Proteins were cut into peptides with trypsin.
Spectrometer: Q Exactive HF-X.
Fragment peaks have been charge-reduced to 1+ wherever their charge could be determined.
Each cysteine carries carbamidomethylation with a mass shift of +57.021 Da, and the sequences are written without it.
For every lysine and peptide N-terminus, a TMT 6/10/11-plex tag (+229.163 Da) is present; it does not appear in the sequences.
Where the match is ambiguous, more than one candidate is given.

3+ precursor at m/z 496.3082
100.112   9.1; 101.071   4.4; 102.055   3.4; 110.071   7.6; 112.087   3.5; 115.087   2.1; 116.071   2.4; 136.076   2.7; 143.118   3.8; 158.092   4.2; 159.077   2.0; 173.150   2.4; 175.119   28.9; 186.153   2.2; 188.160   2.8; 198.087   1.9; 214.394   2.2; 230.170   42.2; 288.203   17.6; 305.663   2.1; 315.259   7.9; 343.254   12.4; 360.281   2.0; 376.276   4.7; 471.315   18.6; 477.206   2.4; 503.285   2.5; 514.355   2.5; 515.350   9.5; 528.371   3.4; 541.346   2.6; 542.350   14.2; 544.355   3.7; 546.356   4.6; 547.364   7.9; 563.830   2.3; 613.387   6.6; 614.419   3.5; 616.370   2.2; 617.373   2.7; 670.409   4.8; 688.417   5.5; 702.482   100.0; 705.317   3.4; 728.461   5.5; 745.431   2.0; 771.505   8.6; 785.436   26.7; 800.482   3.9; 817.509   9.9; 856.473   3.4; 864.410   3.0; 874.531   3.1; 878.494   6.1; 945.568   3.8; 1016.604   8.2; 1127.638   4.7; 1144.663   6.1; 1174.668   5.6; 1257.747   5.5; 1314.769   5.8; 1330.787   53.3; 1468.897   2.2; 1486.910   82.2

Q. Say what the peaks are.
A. 101.07 = immonium Q | 112.09 = immonium R-NH3 | 158.09 = y1-NH3 | 175.12 = y1 | 230.17 = intact tag | 315.26 = a1 | 343.25 = b1 | 471.32 = b2 | 514.36 = a3 | 515.35 = y2-NH3 | 528.37 = internal AVK | 542.35 = b3 | 613.39 = b4 | 614.42 = y3-NH3 | 670.41 = b5 | 702.48 = y4 | 785.44 = b6 | 800.48 = y5-NH3 | 817.51 = y5 | 856.47 = b7 | 874.53 = y6 | 945.57 = y7 | 1016.60 = y8 | 1127.64 = y9-NH3 | 1144.66 = y9 | 1486.91 = precursor

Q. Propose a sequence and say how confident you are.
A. LQAAGN[Deamidated]AVKR
P(correct): 0.99

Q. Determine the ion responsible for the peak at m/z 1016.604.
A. Assignment for m/z 1016.604: y8, i.e. the last 8 residues (AAGNAVKR), charge 1+.